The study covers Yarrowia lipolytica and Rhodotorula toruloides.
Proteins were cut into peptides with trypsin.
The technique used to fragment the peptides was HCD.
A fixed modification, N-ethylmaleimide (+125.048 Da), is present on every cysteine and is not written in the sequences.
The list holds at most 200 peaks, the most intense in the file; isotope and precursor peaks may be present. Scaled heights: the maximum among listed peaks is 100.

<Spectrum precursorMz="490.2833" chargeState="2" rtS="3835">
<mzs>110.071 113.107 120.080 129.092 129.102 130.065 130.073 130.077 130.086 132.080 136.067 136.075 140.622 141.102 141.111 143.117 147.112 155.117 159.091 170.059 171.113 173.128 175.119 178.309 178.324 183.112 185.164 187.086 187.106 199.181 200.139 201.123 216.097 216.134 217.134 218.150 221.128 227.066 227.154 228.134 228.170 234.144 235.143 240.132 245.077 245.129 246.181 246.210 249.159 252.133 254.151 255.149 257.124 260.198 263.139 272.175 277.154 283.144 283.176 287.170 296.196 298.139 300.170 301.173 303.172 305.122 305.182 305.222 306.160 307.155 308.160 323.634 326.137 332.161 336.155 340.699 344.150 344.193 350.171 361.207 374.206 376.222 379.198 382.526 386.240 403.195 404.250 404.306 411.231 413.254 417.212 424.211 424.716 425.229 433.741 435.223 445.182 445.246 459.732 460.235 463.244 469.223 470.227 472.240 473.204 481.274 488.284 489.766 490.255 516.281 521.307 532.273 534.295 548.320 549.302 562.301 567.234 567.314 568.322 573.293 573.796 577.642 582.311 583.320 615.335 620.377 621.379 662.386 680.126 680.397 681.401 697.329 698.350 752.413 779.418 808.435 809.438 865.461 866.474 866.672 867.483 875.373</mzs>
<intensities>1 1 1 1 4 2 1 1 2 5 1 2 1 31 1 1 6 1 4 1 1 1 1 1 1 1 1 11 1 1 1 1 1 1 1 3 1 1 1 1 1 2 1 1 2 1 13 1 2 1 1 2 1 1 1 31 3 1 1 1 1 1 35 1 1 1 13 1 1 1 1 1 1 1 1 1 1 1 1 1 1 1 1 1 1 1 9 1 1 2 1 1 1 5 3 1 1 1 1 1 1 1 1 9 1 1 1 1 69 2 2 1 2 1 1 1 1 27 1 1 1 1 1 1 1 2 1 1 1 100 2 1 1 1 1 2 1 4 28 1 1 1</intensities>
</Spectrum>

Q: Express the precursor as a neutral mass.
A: Subtract 1.00728 from the m/z and multiply the result by 2: 978.552 Da.

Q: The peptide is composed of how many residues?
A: It contains 8 residues.

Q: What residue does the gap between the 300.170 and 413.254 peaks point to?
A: Here the gap is 113.084, a match for leucine or isoleucine (L/I) with its residue mass of 113.084.

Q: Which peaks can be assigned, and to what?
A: 680.397 = y6; 300.170 = b2; 272.175 = a2; 866.474 = y7; 567.314 = y5; 305.182 = y3; 404.250 = y4; 147.112 = y1; 425.229 = y7-NH3^2; 159.091 = imm. W; 129.102 = y1-H2O; 277.154 = LY internal; 218.150 = y2; 433.741 = y7^2; 413.254 = b3; 136.075 = imm. Y; 681.401 = y6 13C; 130.086 = y1-NH3; 249.159 = LY-CO internal; 376.222 = LYV internal; 662.386 = y6-H2O; 263.139 = YV internal; 201.123 = y2-NH3; 287.170 = y3-H2O; 350.171 = YVS internal; 867.483 = y7 13C; 200.139 = y2-H2O; 386.240 = y4-H2O; 549.302 = y5-H2O; 481.274 = p-H2O^2; 562.301 = WLYV internal; 332.161 = YVS-H2O internal; 235.143 = YV-CO internal; 187.106 = VS internal; 568.322 = y5 13C; 340.699 = y6^2; 301.173 = b2 13C

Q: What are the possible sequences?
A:
* LWLYVSAK, probability 99%

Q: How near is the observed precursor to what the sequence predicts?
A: Since the calculated m/z is 490.2842, the error works out to -1.8 ppm.

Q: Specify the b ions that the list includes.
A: b2 and b3.

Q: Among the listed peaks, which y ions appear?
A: y1, y2, y3, y4, y5, y6 and y7.